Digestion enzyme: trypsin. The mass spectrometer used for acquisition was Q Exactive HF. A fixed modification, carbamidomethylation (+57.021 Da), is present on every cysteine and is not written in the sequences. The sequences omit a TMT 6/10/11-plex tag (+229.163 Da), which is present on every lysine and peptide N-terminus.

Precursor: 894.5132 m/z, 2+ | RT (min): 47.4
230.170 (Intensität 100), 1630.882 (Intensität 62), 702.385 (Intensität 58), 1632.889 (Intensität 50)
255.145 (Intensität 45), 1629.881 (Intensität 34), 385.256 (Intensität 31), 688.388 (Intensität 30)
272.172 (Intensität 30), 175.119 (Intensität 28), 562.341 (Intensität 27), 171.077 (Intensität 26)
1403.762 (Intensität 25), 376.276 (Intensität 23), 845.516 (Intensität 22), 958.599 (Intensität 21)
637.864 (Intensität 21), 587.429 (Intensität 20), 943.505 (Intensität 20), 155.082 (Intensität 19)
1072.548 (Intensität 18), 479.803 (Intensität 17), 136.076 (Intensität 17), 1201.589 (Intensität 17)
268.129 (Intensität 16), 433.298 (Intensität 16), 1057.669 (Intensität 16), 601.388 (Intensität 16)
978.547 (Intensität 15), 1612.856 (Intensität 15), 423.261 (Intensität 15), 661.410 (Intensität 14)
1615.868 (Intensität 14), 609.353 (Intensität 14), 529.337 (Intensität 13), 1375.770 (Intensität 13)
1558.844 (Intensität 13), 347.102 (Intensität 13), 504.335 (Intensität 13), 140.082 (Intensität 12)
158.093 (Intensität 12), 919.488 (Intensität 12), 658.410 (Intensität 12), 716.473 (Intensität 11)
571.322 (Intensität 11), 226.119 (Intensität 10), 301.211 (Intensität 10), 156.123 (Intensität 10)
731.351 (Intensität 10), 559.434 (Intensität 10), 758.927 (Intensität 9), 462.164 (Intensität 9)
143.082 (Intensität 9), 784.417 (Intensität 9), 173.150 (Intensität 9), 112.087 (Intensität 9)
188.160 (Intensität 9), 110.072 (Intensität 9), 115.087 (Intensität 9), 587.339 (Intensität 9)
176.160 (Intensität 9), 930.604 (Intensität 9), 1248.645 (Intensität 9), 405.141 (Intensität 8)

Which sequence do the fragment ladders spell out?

The precursor is at m/z 894.5132, its charge is 2+, and its neutral mass is 1787.012 Da.

y ions: C-terminus first, starting mass water plus a proton (19.018):
y1 175.119: +156.101 = R
y2 272.172: +97.053 = P
y3 385.256: +113.084 = L/I
y(n) 571.322: +186.066 = possibly W, or A + D, or E + G
y(n) 731.351: +160.029 = C(+57.02)
y(n) 943.505: +212.154 = possibly L/I + V
y(n) 1072.548: +129.043 = E
y(n) 1201.589: +129.041 = E
Subtract the last y ion from the whole peptide (MH+): 586.43 = K(+229.16) with the terminal +229.16

b ions, from the N-terminus, starting at a proton (1.007):
b1 587.429: +586.422 = K(+229.16) with the terminal +229.16
b2 716.473: +129.044 = E
b3 845.516: +129.043 = E
b4 958.599: +113.083 = L/I
b5 1057.669: +99.070 = V
b(n) 1403.762: +346.093 = possibly C(+57.02) + W
Mass difference, last b ion to MH+ minus H2O: 366.25 = an open gap

The steps fix KEELVC[186.066 Da]LPR, where a mass stands for residues that they leave open. L stands for leucine or isoleucine, which have the same mass.

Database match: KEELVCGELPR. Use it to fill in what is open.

- GE: calculated 186.064, observed 186.066
The whole peptide comes to 1787.002 Da, against 1787.012 measured.

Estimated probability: 99%
Marked peaks:
- 175.12: y1
- 272.17: y2
- 385.26: y3
- 571.32: y5
- 731.35: y6
- 943.51: y8
- 1072.55: y9
- 1201.59: y10
- 587.43: b1
- 716.47: b2
- 845.52: b3
- 958.60: b4
- 1057.67: b5
- 529.34: b5^2+
- 609.35: b6^2+
- 637.86: b7^2+
- 1403.76: b8
- 702.39: b8^2+
- 758.93: b9^2+
- 158.09: y1-17
- 255.15: y2-17
- 559.43: a1
- 930.60: a4
- 1375.77: a8
- 347.10: CGE internal
- 112.09: imm(R-17)
- 230.17: tag ion